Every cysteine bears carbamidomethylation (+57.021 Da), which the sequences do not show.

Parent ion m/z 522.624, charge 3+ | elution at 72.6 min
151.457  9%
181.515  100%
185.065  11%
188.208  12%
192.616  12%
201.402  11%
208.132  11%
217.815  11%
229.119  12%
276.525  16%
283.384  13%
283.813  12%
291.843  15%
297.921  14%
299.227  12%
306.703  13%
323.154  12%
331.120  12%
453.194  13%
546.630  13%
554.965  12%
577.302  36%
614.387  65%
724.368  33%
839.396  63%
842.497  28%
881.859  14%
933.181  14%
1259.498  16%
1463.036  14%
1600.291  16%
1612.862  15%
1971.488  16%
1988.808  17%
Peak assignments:
b6: 614.387
y7: 839.396
y5: 577.302
y6: 724.368
b8: 842.497
Call: KTALSIIDFALDMK
Assignment confidence: 90%
Modifications: none
Share of listed intensity explained: 32%
Cleavages seen: 4 of 13
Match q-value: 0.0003

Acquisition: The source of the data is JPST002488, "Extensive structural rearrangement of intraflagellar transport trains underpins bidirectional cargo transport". The biological material was derived from Chlamydomonas reinhardtii. Experimental condition: strain: CC-4422 (dhc1b-3, mt+); genotype: dhc1b-3 temperature-sensitive dynein-2 heavy chain mutant; material: cilia; treatment: 34 °C for 10 hours, in situ DSSO cross-linking; medium: Tris-acetate-phosphate (TAP); extract: DSSO cross-linked peptides, size exclusion chromatography fraction; fraction: SEC C4. Protease: trypsin. Spectrometer: Orbitrap Eclipse.